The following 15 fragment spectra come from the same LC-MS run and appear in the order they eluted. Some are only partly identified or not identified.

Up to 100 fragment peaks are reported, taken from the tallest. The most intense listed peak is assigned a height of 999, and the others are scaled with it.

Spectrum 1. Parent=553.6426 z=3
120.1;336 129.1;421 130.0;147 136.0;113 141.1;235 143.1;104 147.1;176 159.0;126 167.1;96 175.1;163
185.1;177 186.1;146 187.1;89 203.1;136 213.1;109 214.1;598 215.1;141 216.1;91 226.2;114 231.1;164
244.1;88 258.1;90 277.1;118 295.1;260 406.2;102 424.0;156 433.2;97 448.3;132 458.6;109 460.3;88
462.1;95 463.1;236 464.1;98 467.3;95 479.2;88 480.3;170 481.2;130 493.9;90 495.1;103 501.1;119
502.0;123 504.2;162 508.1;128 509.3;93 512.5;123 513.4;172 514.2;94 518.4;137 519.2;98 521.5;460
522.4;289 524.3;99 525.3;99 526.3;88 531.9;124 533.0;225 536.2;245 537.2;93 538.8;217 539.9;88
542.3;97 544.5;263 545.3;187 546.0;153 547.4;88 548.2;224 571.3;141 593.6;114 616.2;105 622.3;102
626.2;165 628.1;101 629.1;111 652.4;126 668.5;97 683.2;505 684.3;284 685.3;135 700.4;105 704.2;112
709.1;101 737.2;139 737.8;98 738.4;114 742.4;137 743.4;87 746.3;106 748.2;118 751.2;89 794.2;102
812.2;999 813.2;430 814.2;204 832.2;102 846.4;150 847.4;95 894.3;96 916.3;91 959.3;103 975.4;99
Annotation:
147.1 → y1+
616.2 → y5+
846.4 → y7+
975.4 → y8+
652.4 → y11++
571.3 → b5+
129.1 → y1-H2O+
847.4 → y7+ isotope
First choice: (+57.02)-KGISQLETENKNLK (45%); K(+57.02)GISQLETENKNLK (40%); something unlisted (15%)
The peaks do not settle the modification site.

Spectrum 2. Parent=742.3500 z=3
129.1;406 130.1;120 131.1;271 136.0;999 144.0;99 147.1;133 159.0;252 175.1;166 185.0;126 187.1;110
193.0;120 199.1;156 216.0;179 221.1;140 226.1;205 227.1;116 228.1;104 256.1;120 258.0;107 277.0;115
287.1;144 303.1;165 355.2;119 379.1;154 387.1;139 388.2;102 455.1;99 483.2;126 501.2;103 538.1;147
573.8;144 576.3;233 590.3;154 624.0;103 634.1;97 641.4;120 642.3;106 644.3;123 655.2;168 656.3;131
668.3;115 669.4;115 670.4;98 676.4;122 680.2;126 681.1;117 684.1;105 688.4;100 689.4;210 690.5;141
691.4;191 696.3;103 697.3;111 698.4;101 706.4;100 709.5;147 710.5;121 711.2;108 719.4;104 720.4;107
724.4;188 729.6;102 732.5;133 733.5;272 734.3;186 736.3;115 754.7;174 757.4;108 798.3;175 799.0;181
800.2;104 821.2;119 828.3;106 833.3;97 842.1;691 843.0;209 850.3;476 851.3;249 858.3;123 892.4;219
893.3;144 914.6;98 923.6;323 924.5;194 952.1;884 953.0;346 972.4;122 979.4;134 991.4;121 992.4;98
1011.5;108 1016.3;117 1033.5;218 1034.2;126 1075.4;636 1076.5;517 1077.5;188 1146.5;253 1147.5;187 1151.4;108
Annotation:
175.1 → y1+
303.1 → y2+
590.3 → y5+
850.3 → y7+
1075.4 → y9+
1146.5 → y10+
573.8 → y10++
655.2 → y11++
798.3 → y14++
842.1 → y15++
923.6 → y16++
952.1 → y17++
1033.5 → y18++
159.0 → b2+
379.1 → b4+
624.0 → b12++
131.1 → a2+
136.0 → immonium Y
851.3 → y7+ isotope
1076.5 → y9+ isotope
1147.5 → y10+ isotope
First choice: SAYGYSSQAYAPKPYGTEQR selected as M+1 (99%)

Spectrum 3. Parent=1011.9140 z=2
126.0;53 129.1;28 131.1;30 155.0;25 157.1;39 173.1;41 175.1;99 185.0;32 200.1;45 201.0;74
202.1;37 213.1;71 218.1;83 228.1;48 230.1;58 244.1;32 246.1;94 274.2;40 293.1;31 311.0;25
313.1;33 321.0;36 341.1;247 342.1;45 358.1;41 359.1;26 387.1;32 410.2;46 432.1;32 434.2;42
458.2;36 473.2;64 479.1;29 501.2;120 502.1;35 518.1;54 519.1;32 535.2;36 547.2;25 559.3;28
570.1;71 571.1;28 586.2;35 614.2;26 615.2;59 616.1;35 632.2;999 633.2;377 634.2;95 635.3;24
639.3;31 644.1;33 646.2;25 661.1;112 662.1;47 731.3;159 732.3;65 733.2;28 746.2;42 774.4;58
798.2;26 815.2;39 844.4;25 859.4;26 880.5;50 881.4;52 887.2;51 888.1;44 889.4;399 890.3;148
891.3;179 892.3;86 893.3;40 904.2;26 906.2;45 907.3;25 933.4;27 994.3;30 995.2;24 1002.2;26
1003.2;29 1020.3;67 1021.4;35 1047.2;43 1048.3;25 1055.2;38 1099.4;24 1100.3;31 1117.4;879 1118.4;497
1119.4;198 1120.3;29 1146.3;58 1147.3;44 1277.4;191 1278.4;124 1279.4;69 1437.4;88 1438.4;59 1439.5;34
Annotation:
175.1 → y1+
274.2 → y2+
434.2 → y3+
535.2 → y4+
632.2 → y5+
731.3 → y6+
891.3 → y7+
1020.3 → y8+
1117.4 → y9+
1277.4 → y10+
1437.4 → y11+
889.4 → y14++
246.1 → b2+
458.2 → b4+
586.2 → b5+
746.2 → b6+
906.2 → b7+
157.1 → y1-H2O+
518.1 → y4-NH3+
615.2 → y5-NH3+
1099.4 → y9-H2O+
228.1 → b2-H2O+
131.1 → a1+
218.1 → a2+
633.2 → y5+ isotope
732.3 → y6+ isotope
892.3 → y7+ isotope
907.3 → b7+ isotope
1021.4 → y8+ isotope
1118.4 → y9+ isotope
1278.4 → y10+ isotope
1438.4 → y11+ isotope
First choice: (+57.02)-TSPDQC(+57.02)C(+57.02)PEC(+57.02)VPTC(+57.02)VR (70%); something unlisted (30%)

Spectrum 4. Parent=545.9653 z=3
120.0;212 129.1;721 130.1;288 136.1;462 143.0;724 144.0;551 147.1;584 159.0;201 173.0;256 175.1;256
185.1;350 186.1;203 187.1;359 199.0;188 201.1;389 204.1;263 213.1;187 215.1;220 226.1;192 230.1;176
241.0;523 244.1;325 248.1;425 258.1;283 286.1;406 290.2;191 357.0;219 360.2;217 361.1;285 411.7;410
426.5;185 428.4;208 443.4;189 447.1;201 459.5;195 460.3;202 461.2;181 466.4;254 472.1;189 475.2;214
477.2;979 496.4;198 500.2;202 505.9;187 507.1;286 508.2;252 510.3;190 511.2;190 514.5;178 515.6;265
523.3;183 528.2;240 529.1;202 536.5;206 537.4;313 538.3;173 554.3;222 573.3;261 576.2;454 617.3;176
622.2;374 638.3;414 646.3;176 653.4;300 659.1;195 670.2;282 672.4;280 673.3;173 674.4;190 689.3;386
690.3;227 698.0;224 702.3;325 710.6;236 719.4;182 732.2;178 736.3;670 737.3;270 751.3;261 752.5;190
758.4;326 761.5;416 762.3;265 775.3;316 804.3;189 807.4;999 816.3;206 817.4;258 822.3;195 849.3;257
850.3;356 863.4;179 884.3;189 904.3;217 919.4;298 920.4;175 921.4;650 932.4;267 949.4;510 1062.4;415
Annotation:
147.1 → y1+
204.1 → y2+
360.2 → y4+
475.2 → y5+
638.3 → y6+
751.3 → y7+
850.3 → y8+
653.4 → y13++
761.5 → y15++
215.1 → b2+
884.3 → b9+
129.1 → y1-H2O+
554.3 → b6-H2O+
187.1 → a2+
136.1 → immonium Y
First choice: ITDGKGVNVIYDGVGK selected as M+1 (99%)

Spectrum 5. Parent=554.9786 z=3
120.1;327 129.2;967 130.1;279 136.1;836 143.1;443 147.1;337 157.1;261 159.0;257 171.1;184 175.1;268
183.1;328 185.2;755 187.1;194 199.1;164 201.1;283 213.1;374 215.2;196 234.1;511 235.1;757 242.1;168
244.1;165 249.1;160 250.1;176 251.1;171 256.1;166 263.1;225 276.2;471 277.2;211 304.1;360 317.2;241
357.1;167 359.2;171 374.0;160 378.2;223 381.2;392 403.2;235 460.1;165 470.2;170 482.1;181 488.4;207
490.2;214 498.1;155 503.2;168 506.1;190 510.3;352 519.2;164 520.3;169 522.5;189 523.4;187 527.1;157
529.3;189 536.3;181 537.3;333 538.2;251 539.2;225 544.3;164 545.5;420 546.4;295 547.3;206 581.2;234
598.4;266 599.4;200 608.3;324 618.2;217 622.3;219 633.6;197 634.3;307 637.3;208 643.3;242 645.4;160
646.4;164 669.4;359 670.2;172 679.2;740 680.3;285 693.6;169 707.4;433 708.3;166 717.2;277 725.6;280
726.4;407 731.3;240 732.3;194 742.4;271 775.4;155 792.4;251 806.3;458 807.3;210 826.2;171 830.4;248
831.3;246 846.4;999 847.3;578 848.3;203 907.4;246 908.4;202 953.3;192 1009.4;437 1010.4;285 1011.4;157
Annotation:
147.1 → y1+
359.2 → y3+
488.4 → y4+
598.4 → y11++
634.3 → y12++
669.4 → y13++
726.4 → y14++
775.4 → y15++
213.1 → b2+
129.2 → y1-H2O+
185.2 → a2+
First choice: IVLAAAGGVNH(+57.02)DELVK (15%); IVLAAAGGVNHD(+57.02)ELVK (10%); IVLAAAGGVNHDE(+57.02)LVK (10%); something unlisted (65%)
The peaks do not settle the modification site.

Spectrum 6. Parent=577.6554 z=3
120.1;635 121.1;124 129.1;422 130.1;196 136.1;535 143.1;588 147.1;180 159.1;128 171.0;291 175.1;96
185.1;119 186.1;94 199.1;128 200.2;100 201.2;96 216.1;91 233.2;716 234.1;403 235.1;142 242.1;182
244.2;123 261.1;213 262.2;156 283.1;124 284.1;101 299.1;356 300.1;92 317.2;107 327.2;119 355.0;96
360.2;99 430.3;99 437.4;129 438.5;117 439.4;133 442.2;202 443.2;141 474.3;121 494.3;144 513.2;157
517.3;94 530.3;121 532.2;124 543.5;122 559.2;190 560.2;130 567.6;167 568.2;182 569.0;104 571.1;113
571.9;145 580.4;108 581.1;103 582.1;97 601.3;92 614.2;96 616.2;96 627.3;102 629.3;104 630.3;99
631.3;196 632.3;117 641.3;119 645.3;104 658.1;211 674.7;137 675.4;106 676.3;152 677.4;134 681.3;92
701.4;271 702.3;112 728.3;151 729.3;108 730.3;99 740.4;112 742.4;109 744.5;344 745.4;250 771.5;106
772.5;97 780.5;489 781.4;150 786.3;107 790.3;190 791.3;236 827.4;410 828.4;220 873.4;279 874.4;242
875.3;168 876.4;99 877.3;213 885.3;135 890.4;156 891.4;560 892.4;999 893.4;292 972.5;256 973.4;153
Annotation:
147.1 → y1+
517.3 → y4+
631.3 → y5+
744.5 → y6+
873.4 → y7+
972.5 → y8+
543.5 → y9++
629.3 → y11++
701.4 → y13++
780.5 → y15++
171.0 → b2+
242.1 → b3+
645.3 → b8+
129.1 → y1-H2O+
143.1 → a2+
658.1 → y12++ or b14++
973.4 → y8+ isotope
First choice: AVASSGGDIVELNTIRK selected as M+1 (99%)

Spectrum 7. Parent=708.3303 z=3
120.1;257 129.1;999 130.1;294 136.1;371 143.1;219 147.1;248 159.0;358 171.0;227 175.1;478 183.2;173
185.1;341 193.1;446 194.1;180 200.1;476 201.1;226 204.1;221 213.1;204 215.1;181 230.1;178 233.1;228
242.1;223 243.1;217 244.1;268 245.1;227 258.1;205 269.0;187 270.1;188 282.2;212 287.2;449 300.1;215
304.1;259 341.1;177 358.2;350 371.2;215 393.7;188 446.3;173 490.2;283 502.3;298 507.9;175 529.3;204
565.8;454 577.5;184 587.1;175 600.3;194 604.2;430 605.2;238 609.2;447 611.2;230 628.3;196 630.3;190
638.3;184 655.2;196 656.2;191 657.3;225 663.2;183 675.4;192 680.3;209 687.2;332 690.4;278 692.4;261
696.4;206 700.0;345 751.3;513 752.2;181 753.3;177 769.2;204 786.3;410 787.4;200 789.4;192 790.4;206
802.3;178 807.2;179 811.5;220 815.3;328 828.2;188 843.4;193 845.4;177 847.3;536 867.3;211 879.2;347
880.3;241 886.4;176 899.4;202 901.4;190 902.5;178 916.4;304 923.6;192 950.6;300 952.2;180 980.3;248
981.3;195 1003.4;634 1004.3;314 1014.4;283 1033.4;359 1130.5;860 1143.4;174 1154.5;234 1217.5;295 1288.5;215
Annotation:
175.1 → y1+
304.1 → y2+
490.2 → y3+
604.2 → y4+
751.3 → y5+
879.2 → y6+
980.3 → y7+
287.2 → b2+
529.3 → b4+
657.3 → b5+
786.3 → b6+
393.7 → b6++
899.4 → b7+
1014.4 → b8+
507.9 → b8++
1143.4 → b9+
687.2 → b11++
270.1 → b2-NH3+
752.2 → y5+ isotope
787.4 → b6+ isotope
880.3 → y6+ isotope
981.3 → y7+ isotope
First choice: (+57.02)-TKLEQELDETQM(+15.99)NWER (60%); something unlisted (40%)

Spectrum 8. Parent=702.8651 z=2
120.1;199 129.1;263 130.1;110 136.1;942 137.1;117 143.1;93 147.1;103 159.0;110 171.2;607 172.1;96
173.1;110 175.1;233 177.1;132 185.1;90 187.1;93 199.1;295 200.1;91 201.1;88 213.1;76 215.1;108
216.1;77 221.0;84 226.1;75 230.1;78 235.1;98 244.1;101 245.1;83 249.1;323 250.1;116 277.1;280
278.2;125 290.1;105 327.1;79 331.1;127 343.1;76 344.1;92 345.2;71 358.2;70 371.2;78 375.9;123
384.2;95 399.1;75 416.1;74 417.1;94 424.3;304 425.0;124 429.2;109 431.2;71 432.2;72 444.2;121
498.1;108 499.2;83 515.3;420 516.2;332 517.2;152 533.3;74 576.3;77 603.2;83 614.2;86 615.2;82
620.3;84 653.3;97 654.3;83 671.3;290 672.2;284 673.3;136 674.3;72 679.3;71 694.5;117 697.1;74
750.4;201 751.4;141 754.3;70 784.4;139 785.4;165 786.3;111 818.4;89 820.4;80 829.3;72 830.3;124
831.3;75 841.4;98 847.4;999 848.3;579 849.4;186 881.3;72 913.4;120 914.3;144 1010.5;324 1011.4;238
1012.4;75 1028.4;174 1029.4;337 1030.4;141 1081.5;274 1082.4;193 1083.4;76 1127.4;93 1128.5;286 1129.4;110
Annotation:
175.1 → y1+
290.1 → y2+
515.3 → y4+
614.2 → y5+
671.3 → y6+
784.4 → y7+
913.4 → y8+
1028.4 → y9+
1127.4 → y10+
277.1 → b2+
620.3 → b5+
653.3 → y6-H2O+
327.1 → y6-H2O++
358.2 → b3-H2O+
249.1 → a2+
First choice: YLVDELGVPQDR selected as M+1 (99%)

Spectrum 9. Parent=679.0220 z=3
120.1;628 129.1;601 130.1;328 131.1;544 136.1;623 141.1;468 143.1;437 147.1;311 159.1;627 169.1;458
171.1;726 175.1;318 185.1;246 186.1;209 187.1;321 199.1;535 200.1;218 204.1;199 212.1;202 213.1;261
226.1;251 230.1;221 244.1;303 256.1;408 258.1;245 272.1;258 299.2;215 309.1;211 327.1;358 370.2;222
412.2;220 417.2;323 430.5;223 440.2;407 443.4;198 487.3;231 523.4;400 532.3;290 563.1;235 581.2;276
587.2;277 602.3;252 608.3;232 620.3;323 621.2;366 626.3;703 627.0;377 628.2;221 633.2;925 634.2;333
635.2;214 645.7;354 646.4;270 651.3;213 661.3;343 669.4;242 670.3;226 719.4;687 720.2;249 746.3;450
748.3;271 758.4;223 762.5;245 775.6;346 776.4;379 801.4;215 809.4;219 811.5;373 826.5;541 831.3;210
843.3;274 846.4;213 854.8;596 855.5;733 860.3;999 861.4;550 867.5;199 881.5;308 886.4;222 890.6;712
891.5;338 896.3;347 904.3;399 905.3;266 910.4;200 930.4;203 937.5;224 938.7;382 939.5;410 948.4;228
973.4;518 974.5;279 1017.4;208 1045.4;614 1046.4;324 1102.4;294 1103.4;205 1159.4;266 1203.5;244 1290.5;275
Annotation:
175.1 → y1+
417.2 → y3+
532.3 → y4+
633.2 → y5+
746.3 → y6+
860.3 → y7+
973.4 → y8+
487.3 → y8++
1102.4 → y9+
1203.5 → y10+
602.3 → y10++
1290.5 → y11+
719.4 → y12++
776.4 → y13++
811.5 → y14++
854.8 → y15++
890.6 → y16++
939.5 → y17++
626.3 → y17+++
159.1 → b2+
256.1 → b3+
327.1 → b4+
309.1 → b4-H2O+
131.1 → a2+
645.7 → y11++ or b13++
120.1 → immonium F
634.2 → y5+ isotope
861.4 → y7+ isotope
1103.4 → y9+ isotope
First choice: SAPASALFSTEINITDNKR (99%)

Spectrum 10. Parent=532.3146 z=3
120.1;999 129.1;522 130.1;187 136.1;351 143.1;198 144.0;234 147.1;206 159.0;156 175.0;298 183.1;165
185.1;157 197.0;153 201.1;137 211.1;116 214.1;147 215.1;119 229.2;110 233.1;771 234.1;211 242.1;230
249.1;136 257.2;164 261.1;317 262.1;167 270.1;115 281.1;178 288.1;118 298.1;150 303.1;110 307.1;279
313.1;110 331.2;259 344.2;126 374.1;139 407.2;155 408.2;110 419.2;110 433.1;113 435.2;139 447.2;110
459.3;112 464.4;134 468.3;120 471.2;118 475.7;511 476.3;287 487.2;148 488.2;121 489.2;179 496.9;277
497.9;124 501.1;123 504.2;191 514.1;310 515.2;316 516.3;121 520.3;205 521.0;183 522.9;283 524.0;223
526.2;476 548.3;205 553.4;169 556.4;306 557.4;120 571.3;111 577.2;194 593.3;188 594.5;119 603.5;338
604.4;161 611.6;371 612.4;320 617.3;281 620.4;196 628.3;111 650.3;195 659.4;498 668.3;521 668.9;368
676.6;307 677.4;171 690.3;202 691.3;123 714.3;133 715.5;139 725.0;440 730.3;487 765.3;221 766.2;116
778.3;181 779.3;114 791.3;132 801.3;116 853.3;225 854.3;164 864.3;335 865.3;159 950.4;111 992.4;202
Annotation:
175.0 → y1+
288.1 → y2+
435.2 → y3+
548.3 → y4+
676.6 → y5+
407.2 → y6++
464.4 → y7++
521.0 → y8++
556.4 → y9++
620.4 → y10++
242.1 → b2+
214.1 → a2+
526.2 → parent-H2O+++
120.1 → immonium F
677.4 → y5+ isotope
First choice: QLIQALNHQLFIR selected as M+1 (99%)

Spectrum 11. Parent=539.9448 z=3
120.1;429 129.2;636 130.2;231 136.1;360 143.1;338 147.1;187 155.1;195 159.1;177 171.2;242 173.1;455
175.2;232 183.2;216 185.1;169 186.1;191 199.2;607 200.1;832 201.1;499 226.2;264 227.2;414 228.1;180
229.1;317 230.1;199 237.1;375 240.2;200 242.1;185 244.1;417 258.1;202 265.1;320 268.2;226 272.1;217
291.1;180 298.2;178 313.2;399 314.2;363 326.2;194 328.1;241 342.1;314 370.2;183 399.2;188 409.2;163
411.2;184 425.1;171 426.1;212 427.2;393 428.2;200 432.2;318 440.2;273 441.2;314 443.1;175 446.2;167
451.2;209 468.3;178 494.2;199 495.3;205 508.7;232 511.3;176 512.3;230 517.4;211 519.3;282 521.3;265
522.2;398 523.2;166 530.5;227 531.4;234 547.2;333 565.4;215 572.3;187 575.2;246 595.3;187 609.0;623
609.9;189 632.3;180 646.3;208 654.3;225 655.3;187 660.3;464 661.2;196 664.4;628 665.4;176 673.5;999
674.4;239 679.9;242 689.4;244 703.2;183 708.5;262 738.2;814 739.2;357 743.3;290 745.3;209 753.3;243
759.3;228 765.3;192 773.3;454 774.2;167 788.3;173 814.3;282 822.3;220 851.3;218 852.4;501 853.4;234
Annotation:
175.2 → y1+
432.2 → y3+
547.2 → y4+
660.3 → y5+
773.3 → y6+
451.2 → y7++
508.7 → y8++
565.4 → y9++
609.0 → y10++
673.5 → y11++
173.1 → b2+
272.1 → b3+
244.1 → a3+
661.2 → y5+ isotope
774.2 → y6+ isotope
First choice: DGVESLDKLLDQER selected as M+1 (99%)

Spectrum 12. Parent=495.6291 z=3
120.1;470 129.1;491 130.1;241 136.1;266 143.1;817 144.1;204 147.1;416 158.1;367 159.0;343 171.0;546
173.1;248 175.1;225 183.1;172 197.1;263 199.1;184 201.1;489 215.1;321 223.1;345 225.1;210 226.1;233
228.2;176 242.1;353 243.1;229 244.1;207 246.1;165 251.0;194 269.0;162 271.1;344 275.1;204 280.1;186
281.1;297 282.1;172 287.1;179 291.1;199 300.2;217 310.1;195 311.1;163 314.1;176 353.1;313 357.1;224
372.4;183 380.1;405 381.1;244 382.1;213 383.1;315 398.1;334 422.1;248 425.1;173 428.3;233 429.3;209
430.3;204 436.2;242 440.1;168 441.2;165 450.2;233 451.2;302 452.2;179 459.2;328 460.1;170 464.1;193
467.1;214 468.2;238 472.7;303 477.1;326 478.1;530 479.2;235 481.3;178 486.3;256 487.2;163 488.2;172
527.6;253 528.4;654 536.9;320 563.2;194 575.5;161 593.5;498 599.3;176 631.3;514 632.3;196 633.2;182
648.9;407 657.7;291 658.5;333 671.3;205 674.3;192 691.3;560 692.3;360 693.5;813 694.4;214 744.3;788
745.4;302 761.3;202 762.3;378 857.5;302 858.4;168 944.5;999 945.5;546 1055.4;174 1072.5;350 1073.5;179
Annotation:
147.1 → y1+
275.1 → y2+
459.2 → y4+
631.3 → y5+
744.3 → y6+
857.5 → y7+
944.5 → y8+
472.7 → y8++
1072.5 → y9+
536.9 → y9++
593.5 → y10++
693.5 → y12++
171.0 → b2+
300.2 → b3+
143.1 → a2+
632.3 → y5+ isotope
745.4 → y6+ isotope
858.4 → y7+ isotope
945.5 → y8+ isotope
1073.5 → y9+ isotope
First choice: VAELQSLID(+57.02)ALKK (75%); something unlisted (25%)

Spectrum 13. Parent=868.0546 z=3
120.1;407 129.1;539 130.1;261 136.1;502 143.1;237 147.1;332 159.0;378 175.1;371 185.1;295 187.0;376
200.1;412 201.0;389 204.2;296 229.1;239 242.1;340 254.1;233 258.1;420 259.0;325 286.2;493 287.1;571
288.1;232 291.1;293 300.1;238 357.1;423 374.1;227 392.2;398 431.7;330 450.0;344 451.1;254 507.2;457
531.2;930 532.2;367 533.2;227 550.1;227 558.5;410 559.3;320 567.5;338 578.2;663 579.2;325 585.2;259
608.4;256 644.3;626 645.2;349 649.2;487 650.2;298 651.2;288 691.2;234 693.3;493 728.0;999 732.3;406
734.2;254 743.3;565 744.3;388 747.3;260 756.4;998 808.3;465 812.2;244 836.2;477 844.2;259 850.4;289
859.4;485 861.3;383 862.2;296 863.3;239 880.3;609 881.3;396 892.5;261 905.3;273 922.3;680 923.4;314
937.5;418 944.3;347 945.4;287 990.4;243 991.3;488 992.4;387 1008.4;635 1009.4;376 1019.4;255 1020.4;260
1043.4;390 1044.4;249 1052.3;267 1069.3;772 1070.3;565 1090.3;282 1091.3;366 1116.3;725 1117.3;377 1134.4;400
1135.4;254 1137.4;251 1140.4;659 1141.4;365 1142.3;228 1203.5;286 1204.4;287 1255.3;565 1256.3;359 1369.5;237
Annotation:
147.1 → y1+
204.2 → y2+
291.1 → y3+
392.2 → y4+
507.2 → y5+
254.1 → y5++
693.3 → y6+
808.3 → y7+
922.3 → y8+
1069.3 → y9+
1140.4 → y10+
1255.3 → y11+
734.2 → y13++
732.3 → b6+
861.3 → b7+
990.4 → b8+
1134.4 → b10+
129.1 → y1-H2O+
374.1 → y4-H2O+
905.3 → y8-NH3+
1052.3 → y9-NH3+
844.2 → b7-NH3+
608.4 → b11-H2O++
1019.4 → a9+
120.1 → immonium F
159.0 → immonium W
923.4 → y8+ isotope
1070.3 → y9+ isotope
1135.4 → b10+ isotope
1141.4 → y10+ isotope
1256.3 → y11+ isotope
First choice: KM(+15.99)QQEAEEGSVLDAFNDWDTSGK selected as M+1 (99%)

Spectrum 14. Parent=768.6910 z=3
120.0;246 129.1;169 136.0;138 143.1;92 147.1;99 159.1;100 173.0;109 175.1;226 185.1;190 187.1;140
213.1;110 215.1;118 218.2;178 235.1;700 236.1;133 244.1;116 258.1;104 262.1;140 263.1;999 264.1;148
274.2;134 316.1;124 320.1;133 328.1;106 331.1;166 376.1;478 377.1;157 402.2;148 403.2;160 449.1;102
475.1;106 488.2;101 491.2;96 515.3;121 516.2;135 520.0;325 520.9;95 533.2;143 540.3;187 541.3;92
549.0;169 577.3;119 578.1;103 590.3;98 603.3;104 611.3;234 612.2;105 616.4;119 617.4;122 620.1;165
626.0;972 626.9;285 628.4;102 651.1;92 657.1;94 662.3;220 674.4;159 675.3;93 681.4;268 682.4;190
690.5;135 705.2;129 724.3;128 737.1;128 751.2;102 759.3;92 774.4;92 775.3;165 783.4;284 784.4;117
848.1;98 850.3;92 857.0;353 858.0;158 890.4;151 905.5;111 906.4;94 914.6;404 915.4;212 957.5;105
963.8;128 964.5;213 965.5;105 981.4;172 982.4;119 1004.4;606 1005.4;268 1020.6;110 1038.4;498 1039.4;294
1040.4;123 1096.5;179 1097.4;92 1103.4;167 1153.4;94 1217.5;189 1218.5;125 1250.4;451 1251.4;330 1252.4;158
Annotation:
175.1 → y1+
274.2 → y2+
403.2 → y3+
540.3 → y4+
611.3 → y5+
724.3 → y6+
981.4 → y8+
1038.4 → y9+
520.0 → y9++
1153.4 → y10+
577.3 → y10++
1250.4 → y11+
626.0 → y11++
690.5 → y12++
783.4 → y14++
857.0 → y15++
914.6 → y16++
1020.6 → y18++
263.1 → b2+
376.1 → b3+
475.1 → b4+
590.3 → b5+
235.1 → a2+
120.0 → immonium F
377.1 → b3+ isotope
612.2 → y5+ isotope
982.4 → y8+ isotope
1039.4 → y9+ isotope
1251.4 → y11+ isotope
First choice: DFLVDFGEEPDGPC(+57.02)LAHEVR selected as M+2 (99%)

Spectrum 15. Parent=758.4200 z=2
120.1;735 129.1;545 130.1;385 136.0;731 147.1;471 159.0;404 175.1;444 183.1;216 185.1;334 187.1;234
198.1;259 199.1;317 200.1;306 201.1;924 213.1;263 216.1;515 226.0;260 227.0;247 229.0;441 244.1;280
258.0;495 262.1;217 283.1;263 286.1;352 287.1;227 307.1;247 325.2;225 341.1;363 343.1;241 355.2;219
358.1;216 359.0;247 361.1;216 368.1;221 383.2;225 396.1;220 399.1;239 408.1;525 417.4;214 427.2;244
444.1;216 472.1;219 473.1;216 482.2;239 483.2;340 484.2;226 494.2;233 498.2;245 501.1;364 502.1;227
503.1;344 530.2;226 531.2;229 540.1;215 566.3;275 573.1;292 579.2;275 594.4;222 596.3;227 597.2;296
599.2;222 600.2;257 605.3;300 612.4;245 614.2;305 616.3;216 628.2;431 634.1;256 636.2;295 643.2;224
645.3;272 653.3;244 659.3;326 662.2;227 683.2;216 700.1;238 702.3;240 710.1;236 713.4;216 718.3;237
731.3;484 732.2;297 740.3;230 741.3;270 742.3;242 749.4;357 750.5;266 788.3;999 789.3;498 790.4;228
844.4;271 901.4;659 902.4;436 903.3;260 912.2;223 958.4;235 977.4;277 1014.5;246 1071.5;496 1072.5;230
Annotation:
147.1 → y1+
307.1 → y2+
408.1 → y3+
634.1 → y5+
731.3 → y6+
788.3 → y7+
901.4 → y8+
1014.5 → y9+
1071.5 → y10+
229.0 → b2+
343.1 → b3+
444.1 → b4+
501.1 → b5+
614.2 → b6+
616.3 → y5-H2O+
427.2 → b4-NH3+
483.2 → b5-H2O+
596.3 → b6-H2O+
597.2 → b6-NH3+
977.4 → b10-NH3+
201.1 → a2+
732.2 → y6+ isotope
789.3 → y7+ isotope
902.4 → y8+ isotope
1072.5 → y10+ isotope
First choice: DINTGLIGPLITC(+57.02)K selected as M+1 (99%)

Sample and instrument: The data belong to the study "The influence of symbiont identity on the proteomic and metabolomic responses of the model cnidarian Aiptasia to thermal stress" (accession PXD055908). Sample species: Exaiptasia diaphana. Experimental condition: material: host tissue fraction (symbionts removed). Protein cleavage by trypsin. The instrument in this experiment was Orbitrap Fusion Lumos; ions were fragmented by HCD. Fragment tolerance: 0.5 m/z.